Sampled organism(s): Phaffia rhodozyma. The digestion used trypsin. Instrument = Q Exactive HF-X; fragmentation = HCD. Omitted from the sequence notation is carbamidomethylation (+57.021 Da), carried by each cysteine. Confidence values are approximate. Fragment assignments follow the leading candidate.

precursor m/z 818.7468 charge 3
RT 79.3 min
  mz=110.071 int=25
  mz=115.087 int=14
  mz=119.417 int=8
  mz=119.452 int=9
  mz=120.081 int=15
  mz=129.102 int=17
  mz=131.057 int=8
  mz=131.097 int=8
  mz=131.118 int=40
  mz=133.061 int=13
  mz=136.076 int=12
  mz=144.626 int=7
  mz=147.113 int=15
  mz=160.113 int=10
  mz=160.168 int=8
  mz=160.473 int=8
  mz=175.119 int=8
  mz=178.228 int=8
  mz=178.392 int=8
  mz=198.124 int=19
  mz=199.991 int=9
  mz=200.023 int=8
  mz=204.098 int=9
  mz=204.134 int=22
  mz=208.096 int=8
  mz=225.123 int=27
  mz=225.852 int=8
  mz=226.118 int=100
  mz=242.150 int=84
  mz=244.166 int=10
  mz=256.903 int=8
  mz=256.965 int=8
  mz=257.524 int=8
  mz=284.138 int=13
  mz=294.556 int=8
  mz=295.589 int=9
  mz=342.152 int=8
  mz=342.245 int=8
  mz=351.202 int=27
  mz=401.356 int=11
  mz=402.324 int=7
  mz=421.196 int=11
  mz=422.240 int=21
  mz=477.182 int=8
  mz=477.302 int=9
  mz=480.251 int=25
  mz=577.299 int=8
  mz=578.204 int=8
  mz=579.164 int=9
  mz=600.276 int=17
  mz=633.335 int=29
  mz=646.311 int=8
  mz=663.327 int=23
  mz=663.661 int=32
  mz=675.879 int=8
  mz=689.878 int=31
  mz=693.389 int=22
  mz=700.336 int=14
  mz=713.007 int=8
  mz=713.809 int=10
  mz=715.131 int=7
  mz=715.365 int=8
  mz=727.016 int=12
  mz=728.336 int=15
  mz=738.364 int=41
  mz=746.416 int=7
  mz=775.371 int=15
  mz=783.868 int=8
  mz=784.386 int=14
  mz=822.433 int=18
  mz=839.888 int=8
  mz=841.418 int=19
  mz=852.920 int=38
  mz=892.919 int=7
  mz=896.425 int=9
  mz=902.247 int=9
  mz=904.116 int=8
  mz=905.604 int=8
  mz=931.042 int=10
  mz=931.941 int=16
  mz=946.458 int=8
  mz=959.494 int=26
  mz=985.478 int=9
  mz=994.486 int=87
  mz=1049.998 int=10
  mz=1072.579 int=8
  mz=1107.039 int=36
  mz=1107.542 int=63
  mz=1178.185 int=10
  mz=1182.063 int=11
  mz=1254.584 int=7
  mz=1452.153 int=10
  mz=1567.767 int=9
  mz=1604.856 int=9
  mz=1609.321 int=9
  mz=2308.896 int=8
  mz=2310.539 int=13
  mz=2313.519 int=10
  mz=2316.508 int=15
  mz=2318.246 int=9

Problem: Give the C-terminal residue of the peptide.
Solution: K = lysine.

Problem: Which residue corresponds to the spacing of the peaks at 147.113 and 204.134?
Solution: The spacing of 57.021 matches glycine (G), whose residue mass is 57.021.

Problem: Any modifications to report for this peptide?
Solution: Nope.

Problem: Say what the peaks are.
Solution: 147.11 y1 +K, 204.13 y2 +G, 351.20 y3 +F, 422.24 y4 +A, 693.39 y7 +SAL, 822.43 y8 +E, 959.49 y9 +H, 480.25 y9++, 1072.58 y10 +L, 1567.77 y15, 784.39 y15++, 852.92 y16++ +H, 994.49 y18++ +PW, 1107.04 y20++ +PQ, 738.36 y20+++, 242.15 b2 +LQ, 129.10 y1-H2O, 985.48 y18-H2O++, 1050.00 y19-NH3++, 225.12 b2-NH3, 421.20 internal-PWH, 646.31 internal-PQPWH, 110.07 imm. H, 120.08 imm. F, 136.08 imm. Y, 1107.54 y20++ isotope

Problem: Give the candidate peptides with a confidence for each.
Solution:
  LQPQPWHGSSTYLHESALAFGK (near certain)